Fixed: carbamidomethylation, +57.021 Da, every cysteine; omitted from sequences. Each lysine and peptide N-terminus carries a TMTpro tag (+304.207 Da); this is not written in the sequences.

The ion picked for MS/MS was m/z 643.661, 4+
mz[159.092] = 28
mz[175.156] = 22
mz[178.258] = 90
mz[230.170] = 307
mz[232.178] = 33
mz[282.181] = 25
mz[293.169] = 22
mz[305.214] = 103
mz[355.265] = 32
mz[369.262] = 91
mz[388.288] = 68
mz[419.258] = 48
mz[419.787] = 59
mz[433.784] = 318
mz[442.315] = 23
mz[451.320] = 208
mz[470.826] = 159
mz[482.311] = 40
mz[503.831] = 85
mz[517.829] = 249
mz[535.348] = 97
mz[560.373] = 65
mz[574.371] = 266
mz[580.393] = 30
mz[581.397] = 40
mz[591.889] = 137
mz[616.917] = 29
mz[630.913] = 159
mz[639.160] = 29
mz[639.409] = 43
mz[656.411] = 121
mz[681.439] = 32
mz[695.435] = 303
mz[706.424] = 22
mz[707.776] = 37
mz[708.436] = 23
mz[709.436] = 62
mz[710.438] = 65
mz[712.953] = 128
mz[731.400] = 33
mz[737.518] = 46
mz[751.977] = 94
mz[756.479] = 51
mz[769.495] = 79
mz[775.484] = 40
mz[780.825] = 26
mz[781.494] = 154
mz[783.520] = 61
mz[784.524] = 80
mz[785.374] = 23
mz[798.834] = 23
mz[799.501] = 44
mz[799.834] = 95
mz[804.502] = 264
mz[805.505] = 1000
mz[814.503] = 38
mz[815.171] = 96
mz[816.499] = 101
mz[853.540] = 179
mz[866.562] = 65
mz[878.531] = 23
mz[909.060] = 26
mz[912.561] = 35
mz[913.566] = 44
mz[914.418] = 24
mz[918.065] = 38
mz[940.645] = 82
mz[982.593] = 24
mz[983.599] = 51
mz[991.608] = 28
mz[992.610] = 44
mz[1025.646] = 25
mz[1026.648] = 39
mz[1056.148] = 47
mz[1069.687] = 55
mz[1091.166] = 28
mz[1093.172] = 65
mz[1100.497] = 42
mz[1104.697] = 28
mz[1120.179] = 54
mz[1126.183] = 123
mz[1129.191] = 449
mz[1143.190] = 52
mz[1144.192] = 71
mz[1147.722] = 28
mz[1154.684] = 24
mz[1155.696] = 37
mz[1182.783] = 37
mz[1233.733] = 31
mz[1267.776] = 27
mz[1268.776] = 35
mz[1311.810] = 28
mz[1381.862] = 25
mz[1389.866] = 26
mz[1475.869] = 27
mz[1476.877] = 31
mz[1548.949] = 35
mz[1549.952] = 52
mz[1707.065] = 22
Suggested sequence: KEPALLELEGKK (0.99)
Modified residues: only the fixed ones
Bond coverage: 11 of 11
Precursor neutral mass: 2570.615 Da
Fragment assignments: 282.181 PAL internal; 305.214 tag ion; 369.262 b1++; 433.784 b2++; 442.315 y2++; 451.320 y1; 470.826 y3++; 482.311 b3++; 517.829 b4++; 535.348 y4++; 574.371 b5++; 591.889 y5++; 630.913 b6++; 639.160 parent-H2O++++; 639.409 parent-NH3++++; 656.411 y6++; 695.435 b7++; 707.776 b11+++; 712.953 y7++; 737.518 b1; 751.977 b8++; 769.495 y8++; 816.499 b9++; 853.540 y10++; 866.562 b2; 909.060 y11-H2O++; 918.065 y11++; 940.645 y3; 1069.687 y4; 1311.810 y6; 1389.866 b7

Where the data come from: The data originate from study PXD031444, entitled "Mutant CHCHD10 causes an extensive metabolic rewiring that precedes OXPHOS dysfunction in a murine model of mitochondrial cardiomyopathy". Sample organism: Mus musculus. Experimental condition: material: heart. Digestion protease: trypsin. Acquisition: HCD on Orbitrap Fusion Lumos.